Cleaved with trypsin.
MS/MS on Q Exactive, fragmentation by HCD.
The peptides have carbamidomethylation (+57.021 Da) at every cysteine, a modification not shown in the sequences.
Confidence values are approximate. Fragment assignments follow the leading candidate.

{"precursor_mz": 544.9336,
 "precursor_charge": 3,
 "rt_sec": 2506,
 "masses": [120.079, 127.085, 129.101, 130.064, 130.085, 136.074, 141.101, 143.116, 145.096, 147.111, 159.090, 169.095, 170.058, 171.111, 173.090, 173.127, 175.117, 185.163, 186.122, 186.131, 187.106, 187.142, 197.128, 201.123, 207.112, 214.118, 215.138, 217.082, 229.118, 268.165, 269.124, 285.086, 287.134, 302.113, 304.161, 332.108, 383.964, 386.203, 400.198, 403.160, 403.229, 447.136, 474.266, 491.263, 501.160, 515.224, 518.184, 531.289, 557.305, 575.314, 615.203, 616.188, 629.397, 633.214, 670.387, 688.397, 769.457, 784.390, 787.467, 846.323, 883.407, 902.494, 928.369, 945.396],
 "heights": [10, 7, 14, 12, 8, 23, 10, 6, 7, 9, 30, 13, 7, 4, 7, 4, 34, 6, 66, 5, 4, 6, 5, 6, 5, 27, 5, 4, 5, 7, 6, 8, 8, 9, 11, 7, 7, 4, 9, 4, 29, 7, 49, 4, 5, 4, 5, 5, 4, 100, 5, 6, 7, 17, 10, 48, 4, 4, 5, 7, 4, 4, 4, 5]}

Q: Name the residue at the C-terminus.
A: It is arginine (R).

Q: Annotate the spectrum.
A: y5 (575.314), a2 (186.122), y4 (474.266), y6 (688.397), y1 (175.117), Imm-W (159.090), y3 (403.229), b2 (214.118), y2 (304.161), y6-H2O (670.387), int(WD) (302.113), b3 (400.198), y2-NH3 (287.134), int(DTD) (332.108), int(TA) (173.090), b7 (846.323), int(DTDD) (447.136), int(TA-CO) (145.096), int(LT-CO) (187.142), int(AV-CO) (143.116), int(VE-CO) (201.123), b8 (945.396), y7 (787.467), int(LT-H2O) (197.128), int(LT) (215.138), int(VE) (229.118), int(WDTD) (518.184), int(DT) (217.082), int(WDT) (403.160), b4 (515.224), int(AV) (171.111), y3-NH3 (386.203), y5-H2O (557.305), b8-NH3 (928.369), y7-H2O (769.457), y8 (902.494)

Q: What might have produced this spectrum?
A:
#1 NVWDTDDVLTAVER - confident, 99%

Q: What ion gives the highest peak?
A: m/z 575.314 = y5; the last 5 residues (TAVER), charge 1+.

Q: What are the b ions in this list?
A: b2, b3, b4, b7 and b8.

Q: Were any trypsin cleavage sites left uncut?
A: None present.